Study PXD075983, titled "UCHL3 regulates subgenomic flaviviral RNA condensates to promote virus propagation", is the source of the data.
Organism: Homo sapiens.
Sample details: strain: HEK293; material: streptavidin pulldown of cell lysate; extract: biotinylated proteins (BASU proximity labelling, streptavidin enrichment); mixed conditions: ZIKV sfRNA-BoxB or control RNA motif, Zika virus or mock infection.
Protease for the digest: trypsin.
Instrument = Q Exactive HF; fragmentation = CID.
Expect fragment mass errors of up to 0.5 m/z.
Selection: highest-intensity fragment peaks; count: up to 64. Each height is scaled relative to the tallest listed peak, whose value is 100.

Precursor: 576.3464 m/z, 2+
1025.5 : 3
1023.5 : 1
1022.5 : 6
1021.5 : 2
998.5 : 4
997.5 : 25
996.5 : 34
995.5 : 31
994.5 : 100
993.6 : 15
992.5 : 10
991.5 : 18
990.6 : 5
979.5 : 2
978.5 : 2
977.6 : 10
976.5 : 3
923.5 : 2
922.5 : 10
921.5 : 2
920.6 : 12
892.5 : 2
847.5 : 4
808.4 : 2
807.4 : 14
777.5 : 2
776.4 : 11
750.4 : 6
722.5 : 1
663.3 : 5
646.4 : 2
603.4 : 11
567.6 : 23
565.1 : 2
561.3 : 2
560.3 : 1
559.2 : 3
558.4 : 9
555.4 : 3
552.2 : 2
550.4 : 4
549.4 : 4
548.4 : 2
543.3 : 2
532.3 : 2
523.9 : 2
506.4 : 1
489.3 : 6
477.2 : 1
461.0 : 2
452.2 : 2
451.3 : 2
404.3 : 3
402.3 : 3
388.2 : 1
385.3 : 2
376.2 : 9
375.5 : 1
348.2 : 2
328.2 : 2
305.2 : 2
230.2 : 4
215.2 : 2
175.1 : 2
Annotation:
y1 +R 175.1
y4 +GLG 402.3
y5 +F 549.4
y6 +N 663.3
y7 +L 776.4
b1 +(+304.21)-A 376.2
b2 +L 489.3
b3 +N 603.4
b4 +F 750.4
b5 +G 807.4
b6 +L 920.6
b7 +G 977.6
y4-NH3 385.3
y5-NH3 532.3
y6-NH3 646.4
a1 348.2
p-H2O++ 567.6
y7 13C 777.5
b5 13C 808.4
b6 13C 921.5
b7 13C 978.5
Proposed sequence: (+304.21)-ALNFGLGR [0.99]
PTMs: a TMTpro tag on the N-terminus
Theoretical neutral mass: 1150.6783 Da
Error: -0.1 ppm
Bond coverage: 7 of 7
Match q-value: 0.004
Source protein: G2/mitotic-specific cyclin-B1 (CCNB1, P14635)
Protein's organism: Homo sapiens
Observed mass: 1150.678 Da
Order taken from the database: none